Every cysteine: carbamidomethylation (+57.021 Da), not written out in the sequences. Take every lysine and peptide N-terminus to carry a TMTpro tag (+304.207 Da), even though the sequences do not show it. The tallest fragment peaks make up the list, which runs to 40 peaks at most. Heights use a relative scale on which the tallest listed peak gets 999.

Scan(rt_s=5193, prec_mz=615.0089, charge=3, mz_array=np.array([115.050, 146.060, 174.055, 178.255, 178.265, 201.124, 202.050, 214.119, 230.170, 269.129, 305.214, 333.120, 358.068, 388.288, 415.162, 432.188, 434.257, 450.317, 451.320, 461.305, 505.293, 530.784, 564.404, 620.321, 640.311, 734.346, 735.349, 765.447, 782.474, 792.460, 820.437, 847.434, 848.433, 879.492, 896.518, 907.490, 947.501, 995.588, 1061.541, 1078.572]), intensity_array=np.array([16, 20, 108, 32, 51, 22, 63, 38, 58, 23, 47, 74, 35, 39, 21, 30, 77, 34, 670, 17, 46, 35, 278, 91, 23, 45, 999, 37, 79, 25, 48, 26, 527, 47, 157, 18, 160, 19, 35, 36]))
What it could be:
  EADDIVNW[Dioxidation]LK [90%]
Elemental formula: C70[13C]14H133N15[15N]4O26
Calculated monoisotopic mass: 1842.0020 Da
Precursor mass error: +1.5 ppm
Explained intensity: 82%
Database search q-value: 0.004
Measured neutral mass: 1842.005 Da
Explained peaks: internal-VN = 214.119; cleaved tag = 305.214; internal-NW[Dioxidation] = 333.120; internal-VNW[Dioxidation] = 432.188; b1 = 434.257; y1 = 451.320; b2 = 505.293; y2 = 564.404; b3 = 620.321; b4 = 735.349; y3-NH3 = 765.447; y3 = 782.474; a5 = 820.437; b5 = 848.433; y4-NH3 = 879.492; y4 = 896.518; b6 = 947.501; y5 = 995.588; b7 = 1061.541

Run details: The origin of the sample is Mus musculus. The sample: material: heart. The protease here was trypsin. Instrument used: Orbitrap Fusion Lumos. Fragmentation used: HCD.